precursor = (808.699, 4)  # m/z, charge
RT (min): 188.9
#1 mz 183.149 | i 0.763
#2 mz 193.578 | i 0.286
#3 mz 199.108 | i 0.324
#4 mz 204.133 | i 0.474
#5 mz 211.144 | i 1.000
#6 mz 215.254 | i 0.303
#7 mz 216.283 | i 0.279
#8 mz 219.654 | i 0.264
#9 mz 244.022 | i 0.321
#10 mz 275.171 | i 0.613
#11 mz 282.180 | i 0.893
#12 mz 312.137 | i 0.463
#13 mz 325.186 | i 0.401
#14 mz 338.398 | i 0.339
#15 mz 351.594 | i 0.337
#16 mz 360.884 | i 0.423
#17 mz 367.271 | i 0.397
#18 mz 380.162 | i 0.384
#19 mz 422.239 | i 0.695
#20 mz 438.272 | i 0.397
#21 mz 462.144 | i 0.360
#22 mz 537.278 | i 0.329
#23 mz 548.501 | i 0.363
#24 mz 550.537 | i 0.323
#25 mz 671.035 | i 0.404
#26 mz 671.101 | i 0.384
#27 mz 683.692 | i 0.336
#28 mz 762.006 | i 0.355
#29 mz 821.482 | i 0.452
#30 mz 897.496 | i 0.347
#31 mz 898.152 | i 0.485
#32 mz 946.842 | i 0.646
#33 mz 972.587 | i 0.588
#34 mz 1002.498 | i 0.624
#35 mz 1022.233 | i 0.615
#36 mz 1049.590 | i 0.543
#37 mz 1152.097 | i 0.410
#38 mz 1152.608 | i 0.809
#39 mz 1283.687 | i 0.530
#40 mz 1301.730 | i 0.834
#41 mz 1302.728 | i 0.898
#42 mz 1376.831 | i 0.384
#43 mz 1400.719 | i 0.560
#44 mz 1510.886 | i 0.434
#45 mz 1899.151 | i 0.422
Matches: {"APLIFQDLDRLNAIVNHPTMPVQIIFAGK": 0.90}
Mods: none
Formula: C149H239N39O39S
Calculated mass: 3230.7638 Da
Explained intensity: 34%
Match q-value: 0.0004
Taxon: Chlorobaculum tepidum
Observed mass: 3230.767 Da
Residues whose order the peaks leave open: A1-L3, I4-N16, P18-M20, V22-I25, G28-K29
Annotated peaks: y12 isotope at 1302.728, b3 at 282.180, y12 at 1301.730, b10-NH3 at 1152.608, y4 at 422.239, y3 at 275.171, y9 at 972.587, b23-H2O^2+ at 1283.687, y2 at 204.133, internal PVQ at 325.186, y8^2+ at 438.272, b16^2+ at 897.496

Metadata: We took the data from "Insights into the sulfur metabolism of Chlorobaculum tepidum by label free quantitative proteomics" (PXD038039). The sample was taken from Chlorobaculum tepidum TLS. Sample conditions: material: whole cell lysate; time: 40 hours post incubation. Cleaved with trypsin. Ions fragmented via HCD.